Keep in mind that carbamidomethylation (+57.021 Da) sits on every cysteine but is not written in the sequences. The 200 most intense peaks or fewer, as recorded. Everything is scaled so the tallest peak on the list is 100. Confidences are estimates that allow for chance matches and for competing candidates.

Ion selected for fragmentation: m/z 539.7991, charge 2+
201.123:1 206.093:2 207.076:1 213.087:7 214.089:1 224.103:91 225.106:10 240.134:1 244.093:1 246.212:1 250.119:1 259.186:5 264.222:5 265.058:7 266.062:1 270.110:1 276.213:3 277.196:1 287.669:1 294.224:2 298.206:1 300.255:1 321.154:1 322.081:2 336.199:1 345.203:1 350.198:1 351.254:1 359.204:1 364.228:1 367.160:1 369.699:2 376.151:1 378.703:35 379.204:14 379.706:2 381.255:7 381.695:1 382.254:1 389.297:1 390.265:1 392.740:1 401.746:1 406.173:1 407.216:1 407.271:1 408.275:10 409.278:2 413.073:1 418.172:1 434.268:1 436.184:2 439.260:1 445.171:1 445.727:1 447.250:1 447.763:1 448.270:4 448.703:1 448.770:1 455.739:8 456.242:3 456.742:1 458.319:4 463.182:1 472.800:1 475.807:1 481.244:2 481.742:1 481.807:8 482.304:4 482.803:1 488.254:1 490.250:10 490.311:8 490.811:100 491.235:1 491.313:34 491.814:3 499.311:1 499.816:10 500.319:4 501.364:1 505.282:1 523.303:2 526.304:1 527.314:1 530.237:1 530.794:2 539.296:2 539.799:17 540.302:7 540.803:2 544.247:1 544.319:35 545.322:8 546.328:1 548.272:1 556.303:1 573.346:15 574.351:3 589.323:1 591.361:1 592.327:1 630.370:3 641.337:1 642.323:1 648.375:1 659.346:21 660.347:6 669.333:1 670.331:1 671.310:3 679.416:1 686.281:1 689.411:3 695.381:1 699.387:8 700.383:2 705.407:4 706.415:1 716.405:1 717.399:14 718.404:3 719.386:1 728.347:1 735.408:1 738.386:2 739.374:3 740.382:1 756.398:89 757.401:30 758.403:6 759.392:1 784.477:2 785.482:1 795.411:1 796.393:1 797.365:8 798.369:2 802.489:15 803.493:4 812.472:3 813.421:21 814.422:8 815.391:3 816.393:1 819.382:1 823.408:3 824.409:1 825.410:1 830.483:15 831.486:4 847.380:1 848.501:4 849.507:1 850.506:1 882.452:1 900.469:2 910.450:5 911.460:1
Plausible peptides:
1. IR[Label:13C(6)]LS[Phospho]DGSLK[Label:2H(4)] - 0.99
Modifications: a heavy SILAC label on R2, phosphorylation on S4 and a SILAC label on K9
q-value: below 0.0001
Protein: General transcription factor 3C polypeptide 2 (GTF3C2, Q8WUA4)
Position in protein: 594-602
Protein's organism: Homo sapiens
Precursor neutral mass: 1077.584 Da
What each peak is:
p-H3PO4++ 490.81
p-H3PO4++ isotope 491.31
p++ 539.80
b5-H3PO4 573.35
b8-H3PO4 830.48
b7-H3PO4 717.40
y4 408.28
b7-H2O 797.37
p++ isotope 540.30
b8-H2O 910.45
b2-NH3 259.19
y2 264.22
y7-H3PO4 705.41
b8-H3PO4 isotope 831.49
b4-H3PO4 458.32
p-H3PO4++ 2nd isotope 491.81
b7-H3PO4 isotope 718.40
b6-H3PO4 630.37
b2 276.21
b5-H3PO4 isotope 574.35
b7-H2O isotope 798.37
y5 523.30
y4 isotope 409.28
p++ 2nd isotope 540.80
p-H2O++ 530.79
b7-H3PO4++ 359.20
y7-H3PO4 isotope 706.42
y4-H2O 390.27
b6 728.35
b3 389.30
b8-H2O isotope 911.46
y3 351.25
y8-H3PO4++ 434.27
y6-H3PO4 592.33
y2-H2O 246.21

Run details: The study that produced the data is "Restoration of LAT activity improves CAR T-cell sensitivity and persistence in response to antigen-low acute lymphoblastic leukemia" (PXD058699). The sample was sourced from Homo sapiens. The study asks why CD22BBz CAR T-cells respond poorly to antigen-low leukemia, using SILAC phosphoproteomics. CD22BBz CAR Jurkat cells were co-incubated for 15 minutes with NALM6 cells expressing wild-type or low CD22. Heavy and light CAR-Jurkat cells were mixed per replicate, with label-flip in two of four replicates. Sample conditions: strain: Jurkat (CD22BBz CAR clone) co-incubated with NALM6; material: cells; time: 15 min co-incubation; extract: phosphopeptides (TiO2 and Fe-NTA enrichment); fraction: high pH fraction 5. Protease: trypsin. Mass spectrometer: Q Exactive HF-X. Fragmentation method: HCD.